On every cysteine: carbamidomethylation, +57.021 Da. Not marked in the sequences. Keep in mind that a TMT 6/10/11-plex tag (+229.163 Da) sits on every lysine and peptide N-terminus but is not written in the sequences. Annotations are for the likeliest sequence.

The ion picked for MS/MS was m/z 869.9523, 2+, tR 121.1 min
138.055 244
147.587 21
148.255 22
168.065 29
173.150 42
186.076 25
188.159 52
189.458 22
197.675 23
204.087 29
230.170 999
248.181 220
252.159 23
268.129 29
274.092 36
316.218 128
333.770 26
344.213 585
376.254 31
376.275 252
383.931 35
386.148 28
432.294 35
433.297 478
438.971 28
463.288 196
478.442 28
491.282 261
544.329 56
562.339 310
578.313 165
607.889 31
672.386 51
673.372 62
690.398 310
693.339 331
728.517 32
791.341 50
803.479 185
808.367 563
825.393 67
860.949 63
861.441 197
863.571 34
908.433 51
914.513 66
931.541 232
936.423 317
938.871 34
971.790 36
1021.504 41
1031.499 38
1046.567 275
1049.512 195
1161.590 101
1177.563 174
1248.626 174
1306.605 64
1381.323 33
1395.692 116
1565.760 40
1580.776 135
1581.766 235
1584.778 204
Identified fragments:
mz,ion
230.170,whole tag
344.213,b1
808.367,b5
433.297,y2
693.339,b4
936.423,b6
690.398,y4
562.339,y3
1046.567,y7
491.282,b2
376.275,y1
931.541,y6
861.441,precursor-NH3^2
463.288,a2
1049.512,b7
803.479,y5
1248.626,y9
1177.563,b8
578.313,b3
316.218,a1
1395.692,y10
1161.590,y8
914.513,y6-NH3
1306.605,b9
860.949,precursor-H2O^2
673.372,y4-NH3
544.329,y3-H2O
672.386,y4-H2O
908.433,a6
791.341,b5-NH3
1031.499,b7-H2O
Rank 1: NFSDN[Deamidated]QLQEGK
Confidence in the match: almost certain, 99%
Other contenders: none
Modifications: deamidation on N5; Elemental formula: C69[13C]8H121N17[15N]2O26; Error: -2.2 ppm; Protein: Transgelin-2 (TAGLN2, P37802); Position in protein: 161-171; Protein's organism: Homo sapiens; Neutral mass: 1737.890 Da

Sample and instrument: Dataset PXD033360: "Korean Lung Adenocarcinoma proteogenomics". The sample was obtained from Homo sapiens. Sample conditions: material: lung tissue; clinical group: never-smoker lung adenocarcinoma without EGFR or ALK alteration; extract: tryptic peptides, high-pH reversed-phase fraction, global proteome; fraction: 1. Protein cleavage by trypsin. The mass spectrometer used was Q Exactive, with HCD as the fragmentation method.